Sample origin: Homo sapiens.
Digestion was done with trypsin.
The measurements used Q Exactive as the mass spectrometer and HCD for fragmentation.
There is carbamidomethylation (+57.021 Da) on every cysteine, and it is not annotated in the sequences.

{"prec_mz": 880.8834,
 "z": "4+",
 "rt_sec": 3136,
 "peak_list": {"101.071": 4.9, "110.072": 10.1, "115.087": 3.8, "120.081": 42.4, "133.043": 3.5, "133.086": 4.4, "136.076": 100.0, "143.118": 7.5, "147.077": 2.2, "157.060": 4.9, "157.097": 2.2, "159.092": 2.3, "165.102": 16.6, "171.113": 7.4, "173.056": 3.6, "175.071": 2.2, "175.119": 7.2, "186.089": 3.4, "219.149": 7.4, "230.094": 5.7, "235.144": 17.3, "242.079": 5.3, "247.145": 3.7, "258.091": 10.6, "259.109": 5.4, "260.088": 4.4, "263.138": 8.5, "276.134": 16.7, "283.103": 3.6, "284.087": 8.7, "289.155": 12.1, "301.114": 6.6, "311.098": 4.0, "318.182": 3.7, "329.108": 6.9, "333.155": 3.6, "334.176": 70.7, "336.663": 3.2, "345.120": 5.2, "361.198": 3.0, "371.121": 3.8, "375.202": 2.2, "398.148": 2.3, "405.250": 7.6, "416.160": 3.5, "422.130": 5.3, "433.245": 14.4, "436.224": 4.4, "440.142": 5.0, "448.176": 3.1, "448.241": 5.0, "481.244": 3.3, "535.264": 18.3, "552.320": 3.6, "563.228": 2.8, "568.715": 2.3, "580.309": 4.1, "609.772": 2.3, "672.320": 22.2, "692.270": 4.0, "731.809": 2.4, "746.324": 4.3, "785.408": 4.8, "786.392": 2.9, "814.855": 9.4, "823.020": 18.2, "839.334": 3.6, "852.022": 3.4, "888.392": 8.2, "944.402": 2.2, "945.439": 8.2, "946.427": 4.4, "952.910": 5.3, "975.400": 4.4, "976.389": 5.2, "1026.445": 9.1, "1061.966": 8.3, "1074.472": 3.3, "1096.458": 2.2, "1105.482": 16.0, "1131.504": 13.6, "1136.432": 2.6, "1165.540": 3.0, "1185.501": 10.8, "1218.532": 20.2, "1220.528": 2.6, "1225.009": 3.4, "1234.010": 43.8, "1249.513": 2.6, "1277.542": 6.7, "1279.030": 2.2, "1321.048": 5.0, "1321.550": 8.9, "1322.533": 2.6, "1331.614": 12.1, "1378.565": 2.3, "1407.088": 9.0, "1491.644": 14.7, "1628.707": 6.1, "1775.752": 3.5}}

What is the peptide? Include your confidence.
1. GLYVFQGDSSPCSAFEFHCLSGECIHSSWR [very strong, 99%]

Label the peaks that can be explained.
175.119 = y1, 361.198 = y2, 535.264 = y4, 672.320 = y5, 336.663 = y5++, 785.408 = y6, 945.439 = y7, 1074.472 = y8, 1131.504 = y9, 1218.532 = y10, 609.772 = y10++, 1331.614 = y11, 1491.644 = y12, 746.324 = y12++, 1628.707 = y13, 814.855 = y13++, 1775.752 = y14, 888.392 = y14++, 952.910 = y15++, 1026.445 = y16++, 1061.966 = y17++, 1105.482 = y18++, 1185.501 = y19++, 1234.010 = y20++, 823.020 = y20+++, 1277.542 = y21++, 852.022 = y21+++, 1321.048 = y22++, 1378.565 = y23++, 1407.088 = y24++, 171.113 = b2, 334.176 = b3, 433.245 = b4, 580.309 = b5, 944.402 = y15-NH3++, 1096.458 = y18-H2O++, 1225.009 = y20-H2O++, 143.118 = a2, 405.250 = a4, 552.320 = a5, 147.077 = internal SS-CO, 157.060 = internal SS-H2O, 173.056 = internal GD, 175.071 = internal SS, 186.089 = internal QG, 219.149 = internal VF-CO, 230.094 = internal PC-CO, 235.144 = internal YV-CO, 242.079 = internal GDS-H2O, 247.145 = internal VF, 258.091 = internal PC, 260.088 = internal GDS, 263.138 = internal YV, 276.134 = internal FQ, 301.114 = internal QGD, 333.155 = internal FQG, 345.120 = internal SPC, 375.202 = internal VFQ, 416.160 = internal PCSA, 563.228 = internal PCSAF, 692.270 = internal PCSAFE, 101.071 = imm. Q, 110.072 = imm. H, 120.081 = imm. F, 133.043 = imm. C(cam), 136.076 = imm. Y, 159.092 = imm. W, 1321.550 = y22++ iso1

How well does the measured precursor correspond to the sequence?
Calculated m/z 880.8840 implies an error of -0.7 ppm.

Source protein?
Low-density lipoprotein receptor (LDLR, P01130), residues 186 to 215.

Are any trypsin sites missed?
No missed sites.

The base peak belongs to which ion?
Ion: imm. Y. m/z: 136.076. Corresponds to the immonium ion of tyrosine.